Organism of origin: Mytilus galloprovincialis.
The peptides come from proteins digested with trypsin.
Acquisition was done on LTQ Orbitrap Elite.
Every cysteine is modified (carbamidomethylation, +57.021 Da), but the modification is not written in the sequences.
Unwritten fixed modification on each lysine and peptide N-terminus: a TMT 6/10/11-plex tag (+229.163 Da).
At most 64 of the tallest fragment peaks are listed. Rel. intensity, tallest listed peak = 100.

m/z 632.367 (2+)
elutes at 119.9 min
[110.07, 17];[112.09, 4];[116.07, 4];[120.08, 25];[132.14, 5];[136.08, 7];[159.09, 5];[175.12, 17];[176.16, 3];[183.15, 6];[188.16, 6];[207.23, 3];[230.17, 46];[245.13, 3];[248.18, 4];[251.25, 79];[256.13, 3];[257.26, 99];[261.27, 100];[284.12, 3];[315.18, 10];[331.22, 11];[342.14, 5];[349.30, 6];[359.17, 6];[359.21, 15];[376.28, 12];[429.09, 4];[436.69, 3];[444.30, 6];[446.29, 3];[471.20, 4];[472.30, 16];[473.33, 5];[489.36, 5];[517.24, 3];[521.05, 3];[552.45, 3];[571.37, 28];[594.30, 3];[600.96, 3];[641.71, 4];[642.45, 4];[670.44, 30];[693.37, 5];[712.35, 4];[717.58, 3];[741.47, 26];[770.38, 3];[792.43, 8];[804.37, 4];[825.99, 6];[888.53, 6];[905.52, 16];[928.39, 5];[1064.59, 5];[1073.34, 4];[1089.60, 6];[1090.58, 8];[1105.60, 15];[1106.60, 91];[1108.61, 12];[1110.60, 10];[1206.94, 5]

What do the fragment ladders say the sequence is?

For the precursor at m/z 632.367 in charge state 2+, the neutral mass is 1262.719 Da.

y series (read from the C-terminus; start 19.018, water plus a proton):
y1 175.12: +156.10 = R
y? 594.30: +419.18 = an open gap
y? 693.37: +99.07 = V
y? 792.43: +99.06 = V
y? 905.52: +113.09 = L/I
MH+ exceeds the last y ion by 358.21, corresponding to E with the terminal +229.16

For the b series, read from the N-terminus and start from a proton (1.007):
b1 359.21: +358.20 = E with the terminal +229.16
b2 472.30: +113.09 = L/I
b3 571.37: +99.07 = V
b4 670.44: +99.07 = V
b5 741.47: +71.03 = A
b6 888.53: +147.06 = F
How far from the last b ion to MH+ minus water? 357.19 = an open gap

Across the two ladders, b 888.53 to the complement of y 175.12: 201.08 = possibly N + S

Partial sequence: ELVVAF(201.08 Da)R. L = Leu or Ile.

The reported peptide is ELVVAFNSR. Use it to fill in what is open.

NS weighs 201.075, for the gap of 201.08.
Peptide mass: 1262.719 Da (calculated).

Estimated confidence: 99%
Assigned peaks:
immonium R-NH3: 112.09
immonium F: 120.08
y1: 175.12
cleaved tag: 230.17
y2-NH3: 245.13
a1: 331.22
y3-NH3: 359.17
b1: 359.21
a2: 444.30
b2: 472.30
b3: 571.37
y5: 594.30
b4: 670.44
y6: 693.37
b5: 741.47
y7: 792.43
b6: 888.53
y8: 905.52